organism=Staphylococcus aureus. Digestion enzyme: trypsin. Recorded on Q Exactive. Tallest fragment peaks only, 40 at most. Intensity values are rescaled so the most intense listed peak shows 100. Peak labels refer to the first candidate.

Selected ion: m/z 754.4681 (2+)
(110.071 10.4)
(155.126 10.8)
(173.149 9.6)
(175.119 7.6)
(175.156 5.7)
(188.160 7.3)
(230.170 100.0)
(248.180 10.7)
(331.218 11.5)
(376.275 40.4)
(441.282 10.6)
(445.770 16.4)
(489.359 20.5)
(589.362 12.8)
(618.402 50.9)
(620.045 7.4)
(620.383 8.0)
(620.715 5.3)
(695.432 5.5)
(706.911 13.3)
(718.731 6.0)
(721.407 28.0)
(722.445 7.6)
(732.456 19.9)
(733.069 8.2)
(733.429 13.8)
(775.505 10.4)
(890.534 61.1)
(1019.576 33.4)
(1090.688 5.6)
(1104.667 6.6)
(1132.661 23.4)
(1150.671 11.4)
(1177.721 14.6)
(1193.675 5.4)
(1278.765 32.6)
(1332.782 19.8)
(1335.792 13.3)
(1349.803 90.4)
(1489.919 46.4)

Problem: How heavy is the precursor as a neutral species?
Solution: It is 1506.922 Da, since (m/z − 1.00728) × 2 gives that value.

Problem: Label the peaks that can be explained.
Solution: 376.275 (y1) | 489.359 (y2) | 618.402 (y3) | 733.429 (y4) | 1090.688 (y5) | 1177.721 (y6) | 589.362 (y6 2+) | 331.218 (b1) | 775.505 (b3) | 890.534 (b4) | 445.770 (b4 2+) | 1019.576 (b5) | 1132.661 (b6) | 1104.667 (a6) | 230.170 (cleaved tag)

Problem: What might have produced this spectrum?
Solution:
#1 [TMT6plex]-TSK[TMT6plex]DELK[TMT6plex]: 0.99

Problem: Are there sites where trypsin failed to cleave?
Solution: The missed-cleavage count is 1, with no cut after K3.